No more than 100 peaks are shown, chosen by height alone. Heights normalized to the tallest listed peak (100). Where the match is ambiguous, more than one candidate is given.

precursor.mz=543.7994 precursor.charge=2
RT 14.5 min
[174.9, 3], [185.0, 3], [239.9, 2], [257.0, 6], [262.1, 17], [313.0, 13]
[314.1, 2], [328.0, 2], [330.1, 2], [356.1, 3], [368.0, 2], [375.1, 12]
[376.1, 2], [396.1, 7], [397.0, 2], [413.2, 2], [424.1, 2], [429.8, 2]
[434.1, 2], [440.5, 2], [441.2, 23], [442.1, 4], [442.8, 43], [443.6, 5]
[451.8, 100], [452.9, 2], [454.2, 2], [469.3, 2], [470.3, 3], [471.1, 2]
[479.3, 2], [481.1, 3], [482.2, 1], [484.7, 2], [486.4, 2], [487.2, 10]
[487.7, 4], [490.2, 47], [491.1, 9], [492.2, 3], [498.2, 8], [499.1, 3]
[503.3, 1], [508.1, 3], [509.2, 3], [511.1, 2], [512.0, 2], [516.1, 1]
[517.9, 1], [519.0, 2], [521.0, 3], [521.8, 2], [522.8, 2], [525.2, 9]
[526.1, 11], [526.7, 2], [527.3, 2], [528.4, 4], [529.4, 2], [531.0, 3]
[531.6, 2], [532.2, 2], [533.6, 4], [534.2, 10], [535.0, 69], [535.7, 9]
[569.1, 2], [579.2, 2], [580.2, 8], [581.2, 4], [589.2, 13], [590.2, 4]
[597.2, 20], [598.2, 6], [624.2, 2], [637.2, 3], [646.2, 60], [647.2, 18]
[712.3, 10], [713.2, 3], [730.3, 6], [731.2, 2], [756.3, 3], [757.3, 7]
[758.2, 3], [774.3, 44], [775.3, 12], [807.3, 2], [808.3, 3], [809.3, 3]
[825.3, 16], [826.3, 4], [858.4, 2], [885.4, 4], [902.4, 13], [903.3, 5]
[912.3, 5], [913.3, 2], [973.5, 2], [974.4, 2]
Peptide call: LAQQGVDISR - high
PTMs: none | Molecular formula: C45H79N15O16 | Calculated mass: 1085.5829 Da | Error: +1.2 ppm | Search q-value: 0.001 | Cleavage: one end was not made by the enzyme | Stretches of unproven order: none
Interpreted peaks: 174.9 y(1), 262.1 y(2), 375.1 y(3), 490.2 y(4), 589.2 y(5), 646.2 y(6), 774.3 y(7), 902.4 y(8), 451.8 y(8)++, 487.2 y(9)++, 185.0 b(2), 313.0 b(3), 441.2 b(4), 498.2 b(5), 597.2 b(6), 712.3 b(7), 825.3 b(8), 912.3 b(9), 756.3 y(7)-H2O, 757.3 y(7)-NH3, 885.4 y(8)-NH3, 442.8 y(8)-H2O++, 424.1 b(4)-NH3, 481.1 b(5)-NH3, 579.2 b(6)-H2O, 580.2 b(6)-NH3, 808.3 b(8)-NH3, 535.0 precursor-H2O++, 535.7 precursor-NH3++, 376.1 y(3) M+1, 442.1 b(4) M+1, 491.1 y(4) M+1, 499.1 b(5) M+1, 581.2 b(6)-NH3 M+1, 590.2 y(5) M+1, 598.2 b(6) M+1, 647.2 y(6) M+1, 713.2 b(7) M+1, 758.2 y(7)-NH3 M+1, 775.3 y(7) M+1, 826.3 b(8) M+1, 903.3 y(8) M+1, 913.3 b(9) M+1

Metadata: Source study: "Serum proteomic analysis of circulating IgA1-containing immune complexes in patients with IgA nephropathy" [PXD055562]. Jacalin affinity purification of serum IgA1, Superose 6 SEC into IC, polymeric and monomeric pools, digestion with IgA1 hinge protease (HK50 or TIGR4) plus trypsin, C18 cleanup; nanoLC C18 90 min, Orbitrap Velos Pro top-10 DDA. Recorded for this sample: organism: Homo sapiens; material: blood serum; extract: polymeric IgA1 fraction. Digestion was done with trypsin. For these measurements the instrument was LTQ Orbitrap Velos. Fragments were measured at unit resolution, so match them within 0.5 m/z.